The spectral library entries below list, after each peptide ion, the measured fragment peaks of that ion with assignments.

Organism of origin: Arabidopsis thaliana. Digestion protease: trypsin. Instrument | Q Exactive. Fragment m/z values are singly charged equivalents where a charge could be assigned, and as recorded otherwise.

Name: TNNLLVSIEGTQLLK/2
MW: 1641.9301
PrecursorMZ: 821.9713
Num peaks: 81
120.0805 2
129.1021 3 y_1-H2O
136.0753 2
147.1124 3 y_1
175.1183 1
199.0707 2 b_2-NH3
199.1803 1
200.1387 4 internal NL-CO
215.1391 1
216.0974 25 b_2
221.1279 2
228.1333 3 internal NL
244.1651 3
254.7389 1
260.1949 1 y_2
270.1091 2
278.7282 1
286.1052 1
297.1527 1
297.6206 1
330.1404 29 b_3
341.2173 3 internal NLL
342.1765 3 internal NNL
350.9649 1
373.2800 2 y_3
381.1753 2
398.2025 3
406.2099 1
410.2356 1
411.2217 2
415.2286 11 a_4
425.2139 3 b_4-H2O
426.1970 4 b_4-NH3
440.5108 1
443.2239 29 b_4
466.7964 2
470.2231 2
485.3077 5
487.2514 4
497.2715 2
501.3382 3 y_4
511.2873 8
521.2704 2
522.2540 3
538.2975 5 b_5-H2O
539.2812 10 b_5-NH3
542.2943 3
556.3076 12 b_5
604.7457 2
621.3243 2
655.3751 5 b_6
656.9585 2
659.4048 14 y_6
688.3216 2
697.3470 2
709.4744 2
711.3656 8
730.3700 2
770.4417 3 y_7-H2O
788.4466 24 y_7
818.5113 13
824.4615 2
828.4431 3
842.4613 3
880.5612 3
881.5645 4
892.3824 2
901.5333 19 y_8
918.5881 2
970.5511 2 y_9-H2O
973.4558 2
988.5658 100 y_9
995.6477 7
1027.5492 2
1087.6334 93 y_10
1105.6833 2
1123.6924 8
1200.7188 59 y_11
1313.8063 6 y_12
1382.6340 2
1457.7406 5
Confidence: very strong

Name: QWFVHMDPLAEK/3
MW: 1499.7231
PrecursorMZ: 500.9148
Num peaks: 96
120.0803 39 F immonium
122.0807 42
123.0412 2
129.1017 19 y_1-H2O
130.0645 14
130.0857 15 y_1-NH3
132.0801 10
136.0749 2
147.1121 22 y_1
157.1325 2 internal LA-CO
159.0909 7 W immonium
169.0853 1
170.0589 3
173.1277 1
175.1174 1
179.0668 1
181.0825 3
183.1483 11 internal PL-CO
185.1275 7 internal LA
187.0857 10
195.0974 1
199.1797 1
201.0860 3 internal AE
201.1221 4
209.0771 2
211.1434 7 internal PL
215.1383 2
219.1479 10 internal FV-CO
220.1069 2
223.0934 2
225.1008 3
237.1335 11 internal VH
240.1329 6
247.1425 2 internal FV
258.1432 15 y_2-H2O
269.1380 9
270.1223 58
276.1537 11 y_2
279.1670 6 y_5^2
280.1061 7
282.1794 8 internal PLA
297.1326 7 b_2-H2O
298.1169 12 b_2-NH3
315.6377 2
345.5377 1
347.1907 28 y_3
366.1211 6
368.1779 4
383.2268 1
384.1312 21 internal HMD
384.2010 9 internal FVH
397.2061 1 internal DPLA
406.1887 1 b_6-H2O^2
411.2212 10 internal PLAE
427.2266 1
444.2016 13 b_3-H2O
448.2301 1
452.2522 1
452.5514 2
460.2751 5 y_4
483.1993 9 internal VHMD
515.2743 3
528.2443 2
539.3177 2 y_5-H2O
543.2683 20 b_4-H2O
557.3267 74 y_5
568.7688 7 b_9-H2O^2
602.3442 2
604.7928 2
630.2676 23
651.3301 11
669.8892 1
672.3547 11 y_6
680.3264 23 b_5-H2O
681.3116 3 b_5-NH3
699.4482 1
764.3751 1
794.3456 4
803.3922 31 y_7
806.7374 1
812.3591 1
856.1362 1
926.3935 89 b_7-H2O
927.3797 17 b_7-NH3
940.4510 100 y_8
998.6763 1
1009.4511 2
1023.4439 18 b_8-H2O
1039.5208 12 y_9
1108.5341 11
1126.9220 1
1186.5842 16 y_10
1332.7001 2
1446.7554 1
1474.5583 2
1482.7120 41
Confidence: very strong

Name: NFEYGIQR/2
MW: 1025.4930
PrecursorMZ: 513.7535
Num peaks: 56
120.0808 29 F immonium
122.0812 36
122.0853 2
126.7515 1
129.1020 6
132.4117 2
136.0755 5 Y immonium
139.0581 2
147.1124 5
159.9656 2
173.1279 18
175.0865 3
175.1184 6 y_1
186.2954 2
199.1801 92
201.1227 3
217.0968 9
227.1750 14
234.1232 58 a_2
235.1069 3
241.2005 2
245.0917 14 b_2-NH3
249.1229 5
250.9480 2
253.1169 4
262.1178 32 b_2
275.1702 3
289.1598 2
291.5595 3
301.7691 2
362.1347 5
362.6863 2
391.1599 12 b_3
412.7547 3
416.2607 3 y_3
426.1310 9
439.4787 5
461.7238 8
469.7403 15
473.2828 34 y_4
476.2612 3
482.2343 4
482.7445 4
491.7461 3
492.2528 3
525.1987 5
636.3442 72 y_5
681.8754 3
684.3375 13
722.4054 4
735.3646 48
747.3754 19 y_6-H2O
765.3867 100 y_6
799.3647 88
912.4514 14 y_7
922.4384 28
Confidence: very strong